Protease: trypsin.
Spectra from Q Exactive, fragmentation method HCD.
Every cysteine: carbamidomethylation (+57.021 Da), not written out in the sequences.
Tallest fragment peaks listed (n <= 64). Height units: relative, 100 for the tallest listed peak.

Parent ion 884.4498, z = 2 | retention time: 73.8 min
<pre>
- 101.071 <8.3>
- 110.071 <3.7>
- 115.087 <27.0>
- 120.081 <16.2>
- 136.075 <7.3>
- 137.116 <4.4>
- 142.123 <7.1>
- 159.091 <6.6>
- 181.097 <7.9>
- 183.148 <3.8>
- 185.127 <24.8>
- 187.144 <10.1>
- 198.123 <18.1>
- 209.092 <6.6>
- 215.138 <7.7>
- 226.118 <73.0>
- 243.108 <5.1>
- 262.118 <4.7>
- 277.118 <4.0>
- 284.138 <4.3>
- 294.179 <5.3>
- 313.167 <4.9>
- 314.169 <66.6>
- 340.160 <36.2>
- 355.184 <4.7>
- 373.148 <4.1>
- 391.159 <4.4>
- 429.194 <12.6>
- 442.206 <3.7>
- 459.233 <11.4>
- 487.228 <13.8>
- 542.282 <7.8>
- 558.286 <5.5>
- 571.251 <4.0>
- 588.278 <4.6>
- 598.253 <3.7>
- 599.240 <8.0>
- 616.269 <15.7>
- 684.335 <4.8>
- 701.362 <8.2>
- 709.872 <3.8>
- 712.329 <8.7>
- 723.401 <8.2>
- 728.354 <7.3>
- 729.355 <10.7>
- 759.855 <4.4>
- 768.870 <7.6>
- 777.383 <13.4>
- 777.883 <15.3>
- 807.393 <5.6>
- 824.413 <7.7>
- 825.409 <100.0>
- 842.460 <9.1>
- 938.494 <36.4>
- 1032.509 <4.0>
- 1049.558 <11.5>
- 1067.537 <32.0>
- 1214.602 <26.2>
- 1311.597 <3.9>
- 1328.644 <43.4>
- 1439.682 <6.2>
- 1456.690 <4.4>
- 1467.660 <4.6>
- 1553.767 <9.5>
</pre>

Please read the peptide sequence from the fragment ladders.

Precursor (2+) at m/z 884.4498: neutral mass 1766.885 Da.

y series, C-terminal end first, starting from the mass of water plus a proton (19.018):
y1 185.127: +166.109 = R(+10.01)
y2 314.169: +129.042 = E
y3 429.194: +115.025 = D
y4 542.282: +113.088 = L/I
y5 728.354: +186.072 = W
y6 825.409: +97.055 = P
y7 938.494: +113.085 = L/I
y8 1067.537: +129.043 = E
y9 1214.602: +147.065 = F
y10 1328.644: +114.042 = N
y11 1456.690: +128.046 = Q
Remaining mass between the last y ion and MH+: 311.20 = a gap, left open

From a start of one proton (1.007), the b ions read from the N-terminal end:
b2 215.138: +214.131 = a gap consistent with L/I + T
b ion 701.362: +486.224 = a gap, left open

Joining the ladders at b 215.138 and y 1456.690: 97.07 = P

Together the steps give <gap 214.131>PQNFELPWLDER[+10.0083], with each open stretch written as its mass. L = Leu or Ile.

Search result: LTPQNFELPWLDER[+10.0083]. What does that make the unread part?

214.131 = LT (calculated 214.132)
The whole peptide comes to 1766.887 Da, against 1766.885 measured.

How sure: very strong
Annotated peaks:
101.071  imm Q
120.081  imm F
159.091  imm W
185.127  y(1)
187.144  a(2)
198.123  internal-PQ-CO
215.138  b(2)
226.118  internal-PQ
243.108  internal-QN
262.118  internal-NF
277.118  internal-FE
284.138  internal-PW
294.179  b(3)-H2O
314.169  y(2)
340.160  internal-PQN
373.148  internal-NFE-H2O
391.159  internal-NFE
429.194  y(3)
487.228  internal-PQNF
542.282  y(4)
616.269  internal-PQNFE
684.335  b(6)-NH3
701.362  b(6)
728.354  y(5)
729.355  internal-PQNFEL
768.870  y(12)-NH3++
777.383  y(12)++
777.883  y(12)++ isotope
807.393  y(6)-H2O
825.409  y(6)
938.494  y(7)
1067.537  y(8)
1214.602  y(9)
1328.644  y(10)
1439.682  y(11)-NH3
1456.690  y(11)
1553.767  y(12)